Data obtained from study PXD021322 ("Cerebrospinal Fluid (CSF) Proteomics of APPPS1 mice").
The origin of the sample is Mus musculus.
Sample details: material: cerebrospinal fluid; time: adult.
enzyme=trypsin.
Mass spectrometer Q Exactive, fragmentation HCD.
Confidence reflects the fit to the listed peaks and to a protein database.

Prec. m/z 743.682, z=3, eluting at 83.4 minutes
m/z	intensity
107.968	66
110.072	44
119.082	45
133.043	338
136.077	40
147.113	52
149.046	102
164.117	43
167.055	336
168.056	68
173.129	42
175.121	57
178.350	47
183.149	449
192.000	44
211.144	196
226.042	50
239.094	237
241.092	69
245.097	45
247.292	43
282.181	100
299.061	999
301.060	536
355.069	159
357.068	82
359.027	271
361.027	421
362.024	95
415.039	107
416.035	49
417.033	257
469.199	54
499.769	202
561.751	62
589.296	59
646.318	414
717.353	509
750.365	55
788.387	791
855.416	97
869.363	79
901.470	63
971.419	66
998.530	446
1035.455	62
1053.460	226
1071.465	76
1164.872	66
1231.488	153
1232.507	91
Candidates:
1. VSGEHMDLTTC(cam)PLAAGGQQEK	strong
Mods: carbamidomethylation on C11
Intensity explained: 38%
Source protein: Cystatin E/M (Cst6, Q9D1B1)
Location: 103-123
Taxon: Mus musculus
Stretches of unproven order: V1-T10, G17-E20
Assigned peaks: y1 (147.11) | y5 (589.30) | y6 (646.32) | y7 (717.35) | y8 (788.39) | y9 (901.47) | y10 (998.53) | y10(2+) (499.77) | b10 (1071.47) | b11 (1231.49) | b10-H2O (1053.46) | int PLA (282.18) | immonium H (110.07) | immonium C(cam) (133.04)